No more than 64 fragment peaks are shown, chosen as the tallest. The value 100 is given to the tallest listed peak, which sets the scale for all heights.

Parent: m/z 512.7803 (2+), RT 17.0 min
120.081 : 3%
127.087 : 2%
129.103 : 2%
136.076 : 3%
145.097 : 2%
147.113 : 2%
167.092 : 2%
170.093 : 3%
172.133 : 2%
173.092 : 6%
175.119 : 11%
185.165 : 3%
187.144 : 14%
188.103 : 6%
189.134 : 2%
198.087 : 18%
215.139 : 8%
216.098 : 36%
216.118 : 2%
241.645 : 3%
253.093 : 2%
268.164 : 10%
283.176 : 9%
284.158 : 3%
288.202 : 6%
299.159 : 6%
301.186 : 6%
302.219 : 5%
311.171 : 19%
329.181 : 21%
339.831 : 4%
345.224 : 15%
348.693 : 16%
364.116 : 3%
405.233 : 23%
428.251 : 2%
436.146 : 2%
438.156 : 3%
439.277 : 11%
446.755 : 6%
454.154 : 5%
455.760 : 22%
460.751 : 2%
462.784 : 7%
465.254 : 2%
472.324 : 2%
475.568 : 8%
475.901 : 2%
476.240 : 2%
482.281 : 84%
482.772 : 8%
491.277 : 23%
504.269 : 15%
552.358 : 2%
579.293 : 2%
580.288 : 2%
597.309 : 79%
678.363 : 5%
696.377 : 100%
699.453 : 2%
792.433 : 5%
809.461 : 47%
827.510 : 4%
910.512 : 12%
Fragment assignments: {"175.119": "y1 +R", "288.202": "y2 +I", "345.224": "y3 +G", "482.281": "y4 +H", "241.645": "y4²⁺", "597.309": "y5 +D", "299.159": "y5²⁺", "696.377": "y6 +V", "348.693": "y6²⁺", "809.461": "y7 +L", "405.233": "y7²⁺", "910.512": "y8 +T", "455.760": "y8²⁺", "216.098": "b2 +[Carbamyl]-AT", "329.181": "b3 +L", "428.251": "b4 +V", "465.254": "y4-NH3", "580.288": "y5-NH3", "678.363": "y6-H2O", "792.433": "y7-NH3", "446.755": "y8-H2O²⁺", "198.087": "b2-H2O", "311.171": "b3-H2O", "188.103": "a2", "301.186": "a3", "504.269": "prec-NH3²⁺", "187.144": "TL-CO internal", "215.139": "TL internal", "253.093": "DH internal"}
Top hit: [Carbamyl]-ATLVDHGIR - confident, 99%
Modified residues: carbamylation on the N-terminus; Chemical formula: C43H73N15O14; Bond coverage: 8 of 8; From protein: Acetyl-CoA carboxylase 1 (ACACA, Q13085); Species: Homo sapiens; Observed mass: 1023.546 Da; Order taken from the database: none

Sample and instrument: The sample is from Homo sapiens. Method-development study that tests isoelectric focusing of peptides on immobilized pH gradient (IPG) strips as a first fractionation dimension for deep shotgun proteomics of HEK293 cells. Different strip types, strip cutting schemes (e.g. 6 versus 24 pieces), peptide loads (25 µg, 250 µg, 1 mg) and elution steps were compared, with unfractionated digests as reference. The sample: run type: fraction series; strain: HEK293; material: cells; fraction: 08. Enzymatic digestion was performed using trypsin. For these spectra the fragmentation method was HCD.